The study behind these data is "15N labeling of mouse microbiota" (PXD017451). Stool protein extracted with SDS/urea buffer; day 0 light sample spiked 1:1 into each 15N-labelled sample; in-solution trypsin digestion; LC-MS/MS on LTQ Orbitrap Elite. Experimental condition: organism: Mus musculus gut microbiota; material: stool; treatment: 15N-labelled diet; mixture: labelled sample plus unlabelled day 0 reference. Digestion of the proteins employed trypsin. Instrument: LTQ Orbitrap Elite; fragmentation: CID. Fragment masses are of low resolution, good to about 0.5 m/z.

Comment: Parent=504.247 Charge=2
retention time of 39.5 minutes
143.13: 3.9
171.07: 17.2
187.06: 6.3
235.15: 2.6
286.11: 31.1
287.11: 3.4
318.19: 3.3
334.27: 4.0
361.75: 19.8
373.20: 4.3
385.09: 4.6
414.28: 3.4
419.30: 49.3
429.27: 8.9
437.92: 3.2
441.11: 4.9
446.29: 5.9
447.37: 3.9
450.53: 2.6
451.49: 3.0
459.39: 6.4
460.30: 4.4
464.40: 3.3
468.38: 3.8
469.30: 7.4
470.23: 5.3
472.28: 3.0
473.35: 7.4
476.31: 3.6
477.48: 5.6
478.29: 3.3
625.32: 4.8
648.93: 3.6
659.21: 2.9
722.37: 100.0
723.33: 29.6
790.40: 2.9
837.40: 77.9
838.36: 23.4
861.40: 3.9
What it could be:
1. GLDPEFMAK (confident)
Formula: C45H70N10O14S | Monoisotopic mass: 1006.4794 Da | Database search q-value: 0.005 | Observed mass: 1006.479 Da | Residues whose order the peaks leave open: G1-L2, E5-F6
Annotation:
625.32 y(5)
722.37 y(6)
361.75 y(6)^2
837.40 y(7)
419.30 y(7)^2
171.07 b(2)
286.11 b(3)
659.21 b(6)
790.40 b(7)
861.40 b(8)
143.13 a(2)
723.33 y(6)+i
838.36 y(7)+i